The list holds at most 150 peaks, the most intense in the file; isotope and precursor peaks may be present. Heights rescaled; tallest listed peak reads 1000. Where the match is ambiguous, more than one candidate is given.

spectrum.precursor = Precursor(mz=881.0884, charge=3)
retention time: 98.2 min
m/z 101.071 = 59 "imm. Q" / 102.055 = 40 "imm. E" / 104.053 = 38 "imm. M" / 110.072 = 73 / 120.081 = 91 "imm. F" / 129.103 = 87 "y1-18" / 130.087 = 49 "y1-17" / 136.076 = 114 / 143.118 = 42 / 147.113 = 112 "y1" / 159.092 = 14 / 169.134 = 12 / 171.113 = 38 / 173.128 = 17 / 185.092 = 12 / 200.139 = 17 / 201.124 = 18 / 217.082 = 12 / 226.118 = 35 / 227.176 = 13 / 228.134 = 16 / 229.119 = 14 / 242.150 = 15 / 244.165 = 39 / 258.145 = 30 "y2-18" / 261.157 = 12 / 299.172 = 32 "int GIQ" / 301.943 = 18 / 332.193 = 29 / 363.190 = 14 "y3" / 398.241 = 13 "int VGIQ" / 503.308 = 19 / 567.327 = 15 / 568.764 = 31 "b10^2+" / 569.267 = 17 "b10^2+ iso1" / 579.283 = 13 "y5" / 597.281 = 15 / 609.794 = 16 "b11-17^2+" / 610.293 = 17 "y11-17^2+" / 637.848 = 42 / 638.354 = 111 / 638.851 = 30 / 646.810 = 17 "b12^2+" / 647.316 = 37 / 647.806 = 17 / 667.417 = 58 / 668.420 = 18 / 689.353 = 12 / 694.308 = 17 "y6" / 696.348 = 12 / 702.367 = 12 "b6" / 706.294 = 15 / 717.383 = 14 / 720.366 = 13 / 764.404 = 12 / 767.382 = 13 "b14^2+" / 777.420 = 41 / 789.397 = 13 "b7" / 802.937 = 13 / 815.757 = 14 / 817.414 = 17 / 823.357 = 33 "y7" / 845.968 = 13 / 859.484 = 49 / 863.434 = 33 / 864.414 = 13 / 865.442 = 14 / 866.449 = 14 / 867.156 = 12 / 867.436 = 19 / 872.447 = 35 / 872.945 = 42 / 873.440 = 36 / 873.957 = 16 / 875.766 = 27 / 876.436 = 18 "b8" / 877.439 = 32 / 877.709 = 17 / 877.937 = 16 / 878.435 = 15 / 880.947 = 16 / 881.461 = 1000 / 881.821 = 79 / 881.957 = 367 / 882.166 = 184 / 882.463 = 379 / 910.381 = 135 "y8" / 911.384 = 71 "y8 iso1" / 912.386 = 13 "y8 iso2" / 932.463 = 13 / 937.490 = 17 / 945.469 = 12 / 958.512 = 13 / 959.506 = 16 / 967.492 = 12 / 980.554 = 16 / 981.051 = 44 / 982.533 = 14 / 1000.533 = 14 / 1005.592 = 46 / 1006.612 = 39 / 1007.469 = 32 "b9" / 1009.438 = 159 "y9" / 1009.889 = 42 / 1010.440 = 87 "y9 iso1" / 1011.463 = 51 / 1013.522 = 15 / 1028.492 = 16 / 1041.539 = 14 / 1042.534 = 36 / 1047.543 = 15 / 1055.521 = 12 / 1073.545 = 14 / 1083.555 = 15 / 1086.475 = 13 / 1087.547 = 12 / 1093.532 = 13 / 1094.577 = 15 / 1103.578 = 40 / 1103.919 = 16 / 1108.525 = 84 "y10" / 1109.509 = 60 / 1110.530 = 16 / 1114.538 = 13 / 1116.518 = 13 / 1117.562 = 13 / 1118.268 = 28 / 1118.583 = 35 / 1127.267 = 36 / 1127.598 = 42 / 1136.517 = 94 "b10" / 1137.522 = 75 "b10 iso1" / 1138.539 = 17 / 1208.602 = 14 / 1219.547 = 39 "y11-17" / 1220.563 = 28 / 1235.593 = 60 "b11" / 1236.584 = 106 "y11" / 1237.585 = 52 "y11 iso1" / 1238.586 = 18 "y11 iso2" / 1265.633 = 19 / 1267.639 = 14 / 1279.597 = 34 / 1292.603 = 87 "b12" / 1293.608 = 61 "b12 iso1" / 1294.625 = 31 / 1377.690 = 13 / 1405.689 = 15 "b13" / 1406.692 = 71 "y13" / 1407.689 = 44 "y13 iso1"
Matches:
1) VNRAFNSSMEVGIQVVSEDLCSEK 0.90
Modifications: none | Chemical formula: C110H181N31O40S2 | Theoretical neutral mass: 2640.2524 Da | Error: -3.4 ppm | Intensity explained: 32% | Backbone bonds with an ion: 16 of 23 | Protein's organism: Mus musculus | Neutral mass: 2640.243 Da | Order not fixed by the main ion series: V1-N6, L20-C21, S22-E23

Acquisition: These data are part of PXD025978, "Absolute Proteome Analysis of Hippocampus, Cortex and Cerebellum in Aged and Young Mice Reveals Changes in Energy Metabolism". Biological source: Mus musculus. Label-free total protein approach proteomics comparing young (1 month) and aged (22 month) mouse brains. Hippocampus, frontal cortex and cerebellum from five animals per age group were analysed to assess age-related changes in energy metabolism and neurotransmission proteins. Experimental condition: strain: C57BL/10J; extract: SDS lysate, MED FASP LysC and trypsin digest. Proteolysis: trypsin. Instrument = Q Exactive HF; fragmentation = HCD.